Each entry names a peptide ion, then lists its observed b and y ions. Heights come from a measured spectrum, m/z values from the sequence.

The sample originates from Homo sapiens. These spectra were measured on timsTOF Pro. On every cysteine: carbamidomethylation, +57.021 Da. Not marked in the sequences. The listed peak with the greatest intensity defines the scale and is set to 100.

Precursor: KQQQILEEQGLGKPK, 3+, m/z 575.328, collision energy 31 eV
(244.1656, 35) [y2] (257.1608, 9) [b2] (271.6867, 16) [y5++] (313.6847, 16) [b5++] (370.2267, 28) [b6++] (372.2605, 10) [y3] (385.2194, 16) [b3] (428.7480, 17) [y8++]
(429.2820, 56) [y4] (434.7480, 14) [b7++] (493.2693, 23) [y9++] (499.2693, 11) [b8++] (513.2780, 80) [b4] (542.3661, 27) [y5] (549.8113, 16) [y10++] (563.2986, 3) [b9++]
(591.8093, 21) [b10++] (599.3875, 100) [y6] (606.3533, 9) [y11++] (626.3621, 74) [b5] (648.3513, 15) [b11++] (670.3826, 15) [y12++] (727.4461, 34) [y7] (734.4119, 16) [y13++]
(739.4461, 26) [b6] (789.4359, 15) [b14++] (798.4412, 21) [y14++] (856.4887, 31) [y8] (868.4887, 50) [b7] (985.5313, 18) [y9] (997.5313, 12) [b8] (1098.6154, 11) [y10]
(1125.5898, 11) [b9] (1182.6113, 3) [b10] (1211.6995, 8) [y11] (1352.7168, 12) [b12]

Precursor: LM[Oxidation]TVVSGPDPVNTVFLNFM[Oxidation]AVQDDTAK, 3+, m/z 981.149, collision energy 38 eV
(218.1499, 70) [y2] (261.1267, 67) [b2] (319.1976, 52) [y3] (362.1744, 98) [b3] (434.2245, 29) [y4] (461.2428, 89) [b4] (549.2515, 46) [y5] (560.3112, 61) [b5]
(571.2634, 42) [y10++] (628.2848, 38) [y11++] (647.3433, 47) [b6] (677.3101, 81) [y6] (684.8268, 58) [y12++] (704.3647, 20) [b7] (758.3610, 72) [y13++] (776.3785, 50) [y7]
(807.8953, 59) [y14++] (847.4156, 100) [y8] (858.4191, 39) [y15++] (916.4445, 34) [b9] (994.4510, 23) [y9] (1013.4972, 50) [b10] (1013.5012, 66) [y18++] (1112.5657, 42) [b11]
(1119.5410, 43) [y20++] (1141.5194, 36) [y10] (1148.0518, 41) [y21++] (1191.5677, 38) [y22++] (1226.6085, 41) [b12] (1241.1019, 31) [y23++] (1255.5624, 11) [y11] (1290.6361, 32) [y24++]
(1327.6562, 46) [b13] (1341.1600, 41) [y25++] (1368.6464, 47) [y12] (1426.7246, 30) [b14] (1515.7148, 29) [y13] (1573.7931, 24) [b15]

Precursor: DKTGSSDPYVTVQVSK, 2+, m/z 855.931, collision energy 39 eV
(244.1292, 100) [b2] (333.2133, 77) [y3] (345.1768, 73) [b3] (402.1983, 23) [b4] (461.2718, 26) [y4] (489.2303, 44) [b5] (560.3402, 26) [y5] (576.2624, 36) [b6]
(661.3879, 51) [y6] (691.2893, 50) [b7] (760.4564, 38) [y7] (788.3421, 12) [b8] (923.5197, 22) [y8] (951.4054, 10) [b9] (1020.5724, 23) [y9] (1050.4739, 10) [b10]
(1135.5994, 32) [y10] (1309.6635, 42) [y12] (1366.6849, 20) [y13]

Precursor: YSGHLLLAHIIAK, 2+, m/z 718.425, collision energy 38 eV
(218.1499, 57) [y2] (331.2340, 45) [y3] (444.3181, 61) [y4] (445.1830, 47) [b4] (558.2671, 45) [b5] (581.3770, 43) [y5] (652.4141, 100) [y6] (671.3511, 66) [b6]
(765.4981, 66) [y7] (784.4352, 26) [b7] (855.4723, 55) [b8] (878.5822, 27) [y8] (991.6663, 5) [y9] (992.5312, 22) [b9] (1105.6152, 7) [b10] (1128.7252, 16) [y10]
(1185.7466, 21) [y11] (1218.6993, 24) [b11] (1272.7787, 21) [y12]

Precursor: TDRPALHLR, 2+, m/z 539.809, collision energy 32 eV
(373.1830, 85) [b3] (425.2619, 42) [y3] (538.3460, 70) [y4] (609.3831, 44) [y5] (654.3569, 86) [b6] (706.4359, 100) [y6] (791.4159, 22) [b7]

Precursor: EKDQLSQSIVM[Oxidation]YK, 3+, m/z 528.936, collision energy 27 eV
(258.1448, 65) [b2] (310.1761, 30) [y2] (373.1718, 35) [b3] (457.2115, 100) [y3] (501.2303, 41) [b4] (556.2800, 64) [y4] (614.3144, 14) [b5] (638.3161, 16) [b11++]
(669.3640, 45) [y5] (701.3464, 23) [b6] (728.3792, 25) [y12++] (756.3961, 74) [y6] (829.4050, 13) [b7] (884.4546, 35) [y7] (916.4371, 25) [b8] (971.4866, 25) [y8]

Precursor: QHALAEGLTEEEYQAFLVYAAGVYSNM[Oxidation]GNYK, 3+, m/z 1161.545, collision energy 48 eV
(310.1761, 55) [y2] (337.1619, 42) [b3] (424.2191, 50) [y3] (450.2459, 51) [b4] (481.2405, 38) [y4] (628.2759, 18) [y5] (645.7928, 59) [y12++] (650.3256, 30) [b6]
(654.8069, 46) [b12++] (727.3245, 57) [y13++] (742.3188, 35) [y6] (776.8586, 61) [y14++] (800.3679, 59) [b14++] (829.3509, 35) [y7] (833.4007, 76) [y15++] (835.8865, 100) [b15++]
(909.4207, 85) [b16++] (921.4789, 8) [b9] (965.9627, 75) [b17++] (992.4142, 18) [y8] (1006.4827, 37) [y18++] (1015.4969, 32) [b18++] (1091.4827, 18) [y9] (1097.0286, 45) [b19++]
(1132.5471, 18) [b20++] (1148.5040, 34) [y10] (1196.5764, 52) [b22++] (1219.5413, 43) [y11] (1246.1106, 53) [b23++] (1290.5784, 33) [y12] (1371.1583, 58) [b25++] (1453.6416, 21) [y13]
(1552.7101, 34) [y14]

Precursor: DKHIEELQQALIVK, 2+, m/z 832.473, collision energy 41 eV
(244.1292, 33) [b2] (246.1812, 50) [y2] (359.2653, 8) [y3] (381.1881, 61) [b3] (472.3493, 8) [y4] (494.2722, 100) [b4] (543.3865, 34) [y5] (623.3148, 74) [b5]
(671.4451, 15) [y6] (752.3574, 35) [b6] (799.5036, 44) [y7] (865.4414, 42) [b7] (912.5877, 32) [y8] (993.5000, 37) [b8] (1041.6302, 32) [y9] (1170.6729, 16) [y10]
(1192.5957, 20) [b10] (1283.7570, 54) [y11] (1305.6797, 14) [b11] (1420.8158, 15) [y12]

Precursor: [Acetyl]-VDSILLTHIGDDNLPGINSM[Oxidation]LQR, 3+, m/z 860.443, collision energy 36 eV
(257.1132, 37) [b2] (344.1452, 27) [b3] (382.6896, 24) [y6++] (416.2616, 51) [y3] (439.2317, 10) [y7++] (457.2293, 30) [b4] (516.2687, 100) [y9++] (563.2970, 17) [y4]
(570.3134, 39) [b5] (572.8108, 46) [y10++] (603.8219, 33) [b11++] (650.3290, 29) [y5] (661.3353, 36) [b12++] (683.3974, 21) [b6] (718.3568, 32) [b13++] (744.8592, 15) [y13++]
(764.3719, 44) [y6] (774.8989, 27) [b14++] (784.4451, 18) [b7] (851.9360, 4) [b16++] (877.4560, 18) [y7] (898.4414, 5) [y16++] (921.5040, 14) [b8] (934.4775, 10) [y8]
(948.9653, 22) [y17++] (1005.5073, 25) [y18++] (1031.5303, 59) [y9] (1034.5880, 16) [b9] (1062.0493, 37) [y19++] (1091.6095, 21) [b10] (1144.6143, 10) [y10] (1162.1074, 23) [y21++]
(1206.6365, 4) [b11] (1219.6208, 39) [y22++] (1321.6635, 15) [b12] (1435.7063, 30) [b13] (1548.7904, 9) [b14]

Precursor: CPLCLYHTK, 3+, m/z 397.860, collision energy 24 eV
(248.1605, 100) [y2] (371.1747, 79) [b3] (385.2194, 66) [y3] (411.2024, 66) [y6++] (467.7444, 73) [y7++] (531.2054, 39) [b4] (548.2827, 51) [y4] (644.2895, 34) [b5]
(661.3668, 40) [y5] (821.3975, 48) [y6] (934.4815, 50) [y7]

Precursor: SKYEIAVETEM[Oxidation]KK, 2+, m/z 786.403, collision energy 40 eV
(216.1343, 95) [b2] (275.2078, 81) [y2] (379.1976, 98) [b3] (508.2402, 88) [b4] (551.2858, 86) [y4] (621.3243, 17) [b5] (652.3334, 53) [y5] (692.3614, 28) [b6]
(781.3760, 100) [y6] (791.4298, 17) [b7] (880.4445, 41) [y7] (920.4724, 97) [b8] (951.4816, 67) [y8] (1064.5657, 19) [y9] (1193.6083, 19) [y10]

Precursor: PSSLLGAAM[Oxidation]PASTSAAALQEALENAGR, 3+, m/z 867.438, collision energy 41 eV
(232.1404, 27) [y2] (272.1241, 25) [b3] (303.1775, 46) [y3] (385.2082, 15) [b4] (417.2205, 44) [y4] (498.2922, 57) [b5] (546.2631, 40) [y5] (550.7884, 20) [y10++]
(555.3137, 22) [b6] (626.3508, 40) [b7] (657.3441, 43) [y13++] (659.3471, 80) [y6] (697.3879, 38) [b8] (700.8600, 22) [y14++] (730.3842, 51) [y7] (751.3839, 22) [y15++]
(794.8999, 29) [y16++] (844.4233, 59) [b9] (859.4268, 100) [y8] (878.9448, 22) [y18++] (941.4761, 16) [b10] (987.4854, 62) [y9] (1012.5132, 44) [b11] (1052.0104, 31) [y22++]
(1099.5452, 5) [b12] (1100.5695, 40) [y10] (1171.6066, 22) [y11] (1200.5929, 10) [b13] (1242.6437, 24) [y12] (1313.6808, 30) [y13] (1500.7363, 16) [b17] (1501.7605, 8) [y15]

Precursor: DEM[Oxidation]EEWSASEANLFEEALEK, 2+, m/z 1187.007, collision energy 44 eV
(276.1554, 44) [y2] (389.2395, 20) [y3] (392.1122, 47) [b3] (460.2766, 38) [y4] (521.1548, 52) [b4] (589.3192, 41) [y5] (650.1974, 81) [b5] (718.3618, 26) [y6]
(836.2767, 100) [b6] (865.4302, 29) [y7] (923.3087, 26) [b7] (978.5142, 23) [y8] (994.3458, 36) [b8] (1081.3779, 14) [b9] (1092.5571, 16) [y9] (1163.5942, 34) [y10]
(1210.4205, 36) [b10] (1281.4576, 39) [b11] (1292.6368, 7) [y11] (1379.6689, 41) [y12] (1395.5005, 36) [b12] (1450.7061, 26) [y13] (1508.5846, 16) [b13] (1537.7380, 6) [y14]